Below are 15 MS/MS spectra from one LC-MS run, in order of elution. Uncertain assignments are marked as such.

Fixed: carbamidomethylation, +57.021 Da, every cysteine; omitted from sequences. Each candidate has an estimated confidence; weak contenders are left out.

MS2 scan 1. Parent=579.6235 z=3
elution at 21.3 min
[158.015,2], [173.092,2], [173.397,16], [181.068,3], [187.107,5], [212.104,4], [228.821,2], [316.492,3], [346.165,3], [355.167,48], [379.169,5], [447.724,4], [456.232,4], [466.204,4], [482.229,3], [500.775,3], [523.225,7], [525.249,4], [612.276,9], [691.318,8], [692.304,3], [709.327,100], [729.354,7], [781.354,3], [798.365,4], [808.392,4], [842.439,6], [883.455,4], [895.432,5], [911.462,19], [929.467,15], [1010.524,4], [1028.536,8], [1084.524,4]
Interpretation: GTAANKEGISVPSGHSGPA, probability 90%
Matched intensity: 82%; From protein: Uncharacterized protein (FEAC_24340, A0A0D8FRA0); Organism: Ferrimicrobium acidiphilum; Order not fixed by the main ion series: G1-G8, G14-G17, P18-A19
Peak assignments: {"173.092": "internal-TA", "187.107": "y2", "212.104": "b3-H2O", "346.165": "y8-H2O²⁺", "355.167": "y8²⁺", "456.232": "b10-H2O²⁺", "466.204": "internal-PSGHS", "523.225": "internal-PSGHSG", "525.249": "y6", "612.276": "y7", "691.318": "y8-H2O", "709.327": "y8", "729.354": "b8", "808.392": "y9", "842.439": "b9", "895.432": "y10", "911.462": "b10-H2O", "929.467": "b10", "1010.524": "b11-H2O", "1028.536": "b11"}

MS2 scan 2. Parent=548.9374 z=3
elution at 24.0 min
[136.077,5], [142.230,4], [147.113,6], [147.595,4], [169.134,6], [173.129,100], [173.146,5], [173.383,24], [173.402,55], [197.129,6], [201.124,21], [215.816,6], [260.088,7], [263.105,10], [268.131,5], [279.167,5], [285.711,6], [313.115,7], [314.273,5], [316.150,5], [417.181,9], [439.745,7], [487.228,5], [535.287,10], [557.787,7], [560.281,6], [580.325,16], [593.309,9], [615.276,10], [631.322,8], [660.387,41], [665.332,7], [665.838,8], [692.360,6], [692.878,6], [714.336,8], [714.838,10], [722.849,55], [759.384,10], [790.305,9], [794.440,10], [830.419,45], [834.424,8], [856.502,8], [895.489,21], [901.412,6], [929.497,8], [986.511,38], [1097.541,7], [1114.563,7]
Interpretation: TVDGSAQGVAQAEFHK, probability 99%
Matched intensity: 53%; From protein: Peroxiredoxin OsmC (osmC, A0A0D8FQ95); Organism: Ferrimicrobium acidiphilum; Order not fixed by the main ion series: T1-V2, G4-S5, E13-H15
Peak assignments: {"147.113": "y1", "173.129": "a2", "201.124": "b2", "260.088": "internal-DGS", "316.150": "b3", "557.787": "y10²⁺", "560.281": "y4", "593.309": "y11²⁺", "631.322": "y5", "665.332": "y13²⁺", "665.838": "y13²⁺+i", "714.336": "y14-NH3²⁺", "714.838": "y14-NH3²⁺+i", "722.849": "y14²⁺", "759.384": "y6", "830.419": "y7", "929.497": "y8", "986.511": "y9", "1097.541": "y10-NH3", "1114.563": "y10"}

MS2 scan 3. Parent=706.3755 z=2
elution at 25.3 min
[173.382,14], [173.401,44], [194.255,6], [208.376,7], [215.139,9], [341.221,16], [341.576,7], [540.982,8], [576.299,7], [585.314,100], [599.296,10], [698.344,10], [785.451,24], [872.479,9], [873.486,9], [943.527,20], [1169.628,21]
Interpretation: IEPEASPVLSGGQK, probability 90%
Matched intensity: 62%; From protein: Cysteine synthase (cysK1, A0A0D8FRU4); Organism: Ferrimicrobium acidiphilum; Order not fixed by the main ion series: I1-E2, P3-E4, P7-K14
Peak assignments: {"215.139": "a2", "576.299": "y12-H2O²⁺", "585.314": "y12²⁺", "785.451": "y8", "872.479": "y9", "873.486": "y9+i", "943.527": "y10", "1169.628": "y12"}

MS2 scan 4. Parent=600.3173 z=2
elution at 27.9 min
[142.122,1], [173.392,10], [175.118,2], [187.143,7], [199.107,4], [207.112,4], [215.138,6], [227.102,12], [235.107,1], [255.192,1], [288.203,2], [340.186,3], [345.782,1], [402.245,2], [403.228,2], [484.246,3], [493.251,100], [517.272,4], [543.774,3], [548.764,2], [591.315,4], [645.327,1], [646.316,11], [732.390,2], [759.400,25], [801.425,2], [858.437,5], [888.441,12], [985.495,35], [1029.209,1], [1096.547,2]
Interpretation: LTPEIQ(+0.98)DNIR, probability 98%
Matched intensity: 87%; From protein: L-glyceraldehyde 3-phosphate reductase (gpr1, A0A0D8FWV0); Organism: Ferrimicrobium acidiphilum; Order not fixed by the main ion series: none
Peak assignments: {"175.118": "y1", "187.143": "a2", "199.107": "internal-TP", "215.138": "b2", "227.102": "internal-PE", "288.203": "y2", "340.186": "internal-PEI", "402.245": "y3", "484.246": "y8-H2O²⁺", "493.251": "y8²⁺", "517.272": "y4", "543.774": "y9²⁺", "591.315": "parent-H2O²⁺", "646.316": "y5", "759.400": "y6", "888.441": "y7", "985.495": "y8"}

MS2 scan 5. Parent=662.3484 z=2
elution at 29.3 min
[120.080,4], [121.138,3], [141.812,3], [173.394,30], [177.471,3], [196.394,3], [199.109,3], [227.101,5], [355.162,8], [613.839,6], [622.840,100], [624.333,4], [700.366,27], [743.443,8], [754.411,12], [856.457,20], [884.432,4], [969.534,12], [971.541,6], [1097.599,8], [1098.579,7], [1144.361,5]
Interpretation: PEQLGVPEDAIR, probability 90%
Matched intensity: 31%; From protein: Heavy metal-binding domain-containing protein (FEAC_28580, A0A0D8FQK1); Organism: Ferrimicrobium acidiphilum; Order not fixed by the main ion series: P1-E2, G5-V6, P7-R12
Peak assignments: {"199.109": "a2", "227.101": "b2", "355.162": "b3", "624.333": "b6", "700.366": "y6", "856.457": "y8", "969.534": "y9", "1097.599": "y10"}

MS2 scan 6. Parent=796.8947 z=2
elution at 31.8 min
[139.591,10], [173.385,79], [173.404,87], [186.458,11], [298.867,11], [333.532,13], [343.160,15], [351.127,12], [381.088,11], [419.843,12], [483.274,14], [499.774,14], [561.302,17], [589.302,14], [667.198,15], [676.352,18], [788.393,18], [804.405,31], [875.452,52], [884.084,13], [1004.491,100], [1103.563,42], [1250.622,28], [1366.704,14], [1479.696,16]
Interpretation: IGGDFVEAQADETLK, probability 99%
Matched intensity: 53%; From protein: Gamma-aminobutyraldehyde dehydrogenase (prr, A0A0D8FY51); Organism: Ferrimicrobium acidiphilum; Order not fixed by the main ion series: G2-D4, A10-K15
Peak assignments: {"343.160": "b4", "561.302": "a6", "589.302": "b6", "676.352": "y6", "788.393": "parent-NH3²⁺", "804.405": "y7", "875.452": "y8", "1004.491": "y9", "1103.563": "y10", "1250.622": "y11", "1479.696": "y14"}

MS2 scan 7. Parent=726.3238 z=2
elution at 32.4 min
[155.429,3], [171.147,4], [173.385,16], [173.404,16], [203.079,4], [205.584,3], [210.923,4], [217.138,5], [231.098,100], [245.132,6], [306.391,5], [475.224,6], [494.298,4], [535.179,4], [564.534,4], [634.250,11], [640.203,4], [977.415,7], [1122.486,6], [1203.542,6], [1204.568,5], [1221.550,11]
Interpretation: MLTEIGSM(+15.99)ENVPD, probability 85%
Matched intensity: 60%; From protein: Citrate synthase (aarA, A0A0D8FWD8); Organism: Ferrimicrobium acidiphilum; Order not fixed by the main ion series: M1-L2, T3-E4, I5-N10, P12-D13
Peak assignments: {"217.138": "a2", "231.098": "y2", "245.132": "b2", "475.224": "b4", "1122.486": "b10", "1203.542": "b11-H2O", "1221.550": "b11"}

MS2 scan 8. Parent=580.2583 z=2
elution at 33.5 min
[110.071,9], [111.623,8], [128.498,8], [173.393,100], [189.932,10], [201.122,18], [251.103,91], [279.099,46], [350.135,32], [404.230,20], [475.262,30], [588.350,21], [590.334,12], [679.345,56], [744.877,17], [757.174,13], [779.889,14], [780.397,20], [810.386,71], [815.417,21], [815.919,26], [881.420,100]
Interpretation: DYAMVQ(+0.98)EFR, probability 70%
Peak assignments: {"251.103": "a2", "279.099": "b2", "350.135": "b3", "679.345": "y5", "810.386": "y6", "881.420": "y7"}

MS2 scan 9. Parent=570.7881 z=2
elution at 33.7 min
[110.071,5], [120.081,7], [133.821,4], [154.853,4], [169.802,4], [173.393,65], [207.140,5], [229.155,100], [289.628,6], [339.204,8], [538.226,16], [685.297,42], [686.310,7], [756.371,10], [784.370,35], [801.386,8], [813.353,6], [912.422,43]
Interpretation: HGEVDFVQPL, probability 90%
Matched intensity: 70%; Order not fixed by the main ion series: H1-D5, P9-L10
Peak assignments: {"110.071": "imm. H", "120.081": "imm. F", "229.155": "y2", "339.204": "y3-H2O", "538.226": "b5", "685.297": "b6", "756.371": "a7", "784.370": "b7", "912.422": "b8"}

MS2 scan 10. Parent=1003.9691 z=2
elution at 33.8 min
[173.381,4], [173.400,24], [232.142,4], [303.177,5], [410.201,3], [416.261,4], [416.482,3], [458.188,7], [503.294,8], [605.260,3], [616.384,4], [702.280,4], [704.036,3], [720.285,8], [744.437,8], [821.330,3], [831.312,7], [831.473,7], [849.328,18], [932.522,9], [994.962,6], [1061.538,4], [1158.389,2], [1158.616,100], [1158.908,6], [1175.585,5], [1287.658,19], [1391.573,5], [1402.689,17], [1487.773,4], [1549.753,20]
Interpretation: VGDGEFDEPETSGALSLAGR, probability 99%
Matched intensity: 82%; From protein: Pyruvate dehydrogenase E1 component (aceE, A0A0D8FY29); Organism: Ferrimicrobium acidiphilum; Order not fixed by the main ion series: V1-E5, P9-E10, G13-A14, G19-R20
Peak assignments: {"232.142": "y2", "303.177": "y3", "416.261": "y4", "458.188": "b5", "503.294": "y5", "605.260": "b6", "616.384": "y6", "702.280": "b7-H2O", "720.285": "b7", "744.437": "y8", "821.330": "a8", "831.312": "b8-H2O", "831.473": "y9", "849.328": "b8", "932.522": "y10", "994.962": "parent-H2O²⁺", "1158.616": "y12", "1287.658": "y13", "1391.573": "b14", "1402.689": "y14", "1549.753": "y15"}

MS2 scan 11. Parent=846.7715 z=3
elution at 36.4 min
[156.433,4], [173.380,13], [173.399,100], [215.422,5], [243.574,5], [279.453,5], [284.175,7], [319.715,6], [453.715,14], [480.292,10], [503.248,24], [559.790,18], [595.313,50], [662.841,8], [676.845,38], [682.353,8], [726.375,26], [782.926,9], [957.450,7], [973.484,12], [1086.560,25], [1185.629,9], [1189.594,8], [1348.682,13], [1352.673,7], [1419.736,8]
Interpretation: VAFHEGGHAVLAYVLQYSDPVHK at M+1, probability 99%
Matched intensity: 65%; From protein: ATP-dependent zinc metalloprotease FtsH (ftsH1, A0A0D8FZ00); Organism: Ferrimicrobium acidiphilum; Order not fixed by the main ion series: V1-A9, Q16-Y17, P20-V21, H22-K23
Peak assignments: {"284.175": "y2", "453.715": "b9²⁺", "480.292": "y4", "503.248": "b10²⁺", "559.790": "b11²⁺", "595.313": "y5", "676.845": "b13²⁺", "682.353": "y6", "726.375": "b14²⁺", "782.926": "b15²⁺", "973.484": "y8", "1086.560": "y9", "1185.629": "y10", "1189.594": "b12", "1348.682": "y11", "1352.673": "b13", "1419.736": "y12"}

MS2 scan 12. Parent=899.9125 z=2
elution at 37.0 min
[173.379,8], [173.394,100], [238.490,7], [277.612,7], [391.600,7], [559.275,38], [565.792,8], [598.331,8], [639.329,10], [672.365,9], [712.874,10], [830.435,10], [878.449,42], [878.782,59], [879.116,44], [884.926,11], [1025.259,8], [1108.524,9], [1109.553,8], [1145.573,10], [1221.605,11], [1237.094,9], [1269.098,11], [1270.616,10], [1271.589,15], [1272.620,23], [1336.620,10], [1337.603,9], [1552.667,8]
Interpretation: ARDIAADM(+15.99)TFLDLEDS, probability 70%
Peak assignments: {"598.331": "b6", "1108.524": "b10", "1221.605": "b11", "1272.620": "b12-CH4SO", "1336.620": "b12"}

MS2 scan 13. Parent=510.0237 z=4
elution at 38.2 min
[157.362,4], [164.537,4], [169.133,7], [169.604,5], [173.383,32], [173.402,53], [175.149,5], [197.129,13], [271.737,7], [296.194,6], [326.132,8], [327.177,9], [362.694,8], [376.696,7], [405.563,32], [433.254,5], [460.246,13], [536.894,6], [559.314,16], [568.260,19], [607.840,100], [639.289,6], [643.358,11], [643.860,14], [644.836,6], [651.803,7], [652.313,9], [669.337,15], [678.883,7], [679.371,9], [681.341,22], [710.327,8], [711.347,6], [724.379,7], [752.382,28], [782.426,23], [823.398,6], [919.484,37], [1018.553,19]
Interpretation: MGHIELAAPVVHIW(+31.99)YLR, probability 85%
Matched intensity: 67%; From protein: DNA-directed RNA polymerase subunit beta' (rpoC, A0A0D8FX28); Organism: Ferrimicrobium acidiphilum; Order not fixed by the main ion series: M1-H3, I4-E5, W14-R17
Peak assignments: {"169.133": "internal-PV-CO", "197.129": "internal-PV", "326.132": "b3", "376.696": "b7²⁺", "405.563": "y9³⁺", "460.246": "y6²⁺", "559.314": "y8²⁺", "568.260": "b5", "607.840": "y9²⁺", "643.358": "y10²⁺", "643.860": "y10²⁺+i", "652.313": "y4-NH3", "669.337": "y4", "678.883": "y11²⁺", "681.341": "b6", "752.382": "b7", "782.426": "y5", "919.484": "y6", "1018.553": "y7"}

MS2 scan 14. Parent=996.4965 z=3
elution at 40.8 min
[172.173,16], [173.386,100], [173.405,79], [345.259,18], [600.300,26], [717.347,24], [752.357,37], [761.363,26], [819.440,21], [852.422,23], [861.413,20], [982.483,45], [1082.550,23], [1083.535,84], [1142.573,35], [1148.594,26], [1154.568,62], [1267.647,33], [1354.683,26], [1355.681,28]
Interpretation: NVFTHTNSIQGYASLSLATYNN(+0.98)LTQTK, probability 35%; alternatively NVFTHTNSIQGYASLSLATYNNLTQ(+0.98)TK, probability 30%; alternatively NVFTHTNSIQGYASLSLATYN(+0.98)NLTQTK, probability 25%
From protein: Bacterial membrane protein YfhO (FEAC_03120, A0A0D8FXK0); Organism: Ferrimicrobium acidiphilum
Peak assignments (top candidate): {"600.300": "b11²⁺", "717.347": "b13²⁺", "752.357": "b14-NH3²⁺", "982.483": "y8", "1083.535": "y9", "1142.573": "b10", "1154.568": "y10", "1267.647": "y11", "1354.683": "y12", "1355.681": "y12+i"}

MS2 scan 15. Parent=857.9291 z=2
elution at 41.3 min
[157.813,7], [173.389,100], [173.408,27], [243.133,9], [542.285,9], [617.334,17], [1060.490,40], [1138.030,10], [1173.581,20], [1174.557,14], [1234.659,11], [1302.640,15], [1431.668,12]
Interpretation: GILEEIGVDRDEADAL, probability 90%
Matched intensity: 28%; From protein: E-cinnamoyl-CoA:R-phenyllactate CoA transferase (fldA, A0A0D8FU31); Organism: Ferrimicrobium acidiphilum; Order not fixed by the main ion series: G1-L3, G7-L16
Peak assignments: {"542.285": "b5", "1060.490": "y10", "1173.581": "y11", "1431.668": "y13"}

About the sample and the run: Organism of origin: Ferrimicrobium acidiphilum DSM 19497. The sample: run type: fraction series; strain: DSM 19497; material: cells; fraction: basic reverse phase fraction 05. Digestion of the proteins employed trypsin. How were the spectra acquired? On Orbitrap Fusion, using HCD.